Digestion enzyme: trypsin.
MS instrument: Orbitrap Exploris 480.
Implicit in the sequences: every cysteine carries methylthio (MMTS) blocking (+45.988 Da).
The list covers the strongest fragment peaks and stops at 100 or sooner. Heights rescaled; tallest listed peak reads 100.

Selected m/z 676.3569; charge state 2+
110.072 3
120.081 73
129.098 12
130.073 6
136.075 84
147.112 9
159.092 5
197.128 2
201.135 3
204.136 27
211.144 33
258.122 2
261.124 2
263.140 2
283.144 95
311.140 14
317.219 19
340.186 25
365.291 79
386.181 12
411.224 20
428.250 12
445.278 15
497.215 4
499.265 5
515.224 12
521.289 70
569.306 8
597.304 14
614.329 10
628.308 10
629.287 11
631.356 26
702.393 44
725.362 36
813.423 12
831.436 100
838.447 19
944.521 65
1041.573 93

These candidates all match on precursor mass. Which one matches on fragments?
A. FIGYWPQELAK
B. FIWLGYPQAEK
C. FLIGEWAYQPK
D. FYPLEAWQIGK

D, namely FYPLEAWQIGK. Tally of matched b and y ions: 1 for A, 1 for B, 1 for C and 11 for D.

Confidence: 99%
Fragment matches: F immonium at 120.08, Y immonium at 136.08, y1 at 147.11, W immonium at 159.09, y2 at 204.14, internal-PL at 211.14, internal-AW at 258.12, internal-YP at 261.12, a2 at 283.14, b2 at 311.14, y3 at 317.22, internal-PLE at 340.19, internal-AWQ at 386.18, internal-PLEA at 411.22, y4-NH3 at 428.25, y4 at 445.28, internal-AWQI at 499.27, internal-EAWQ at 515.22, y9^2 at 521.29, internal-PLEAW at 597.30, y5-NH3 at 614.33, y5 at 631.36, y6 at 702.39, internal-PLEAWQ at 725.36, y7-H2O at 813.42, y7 at 831.44, y8 at 944.52, y9 at 1041.57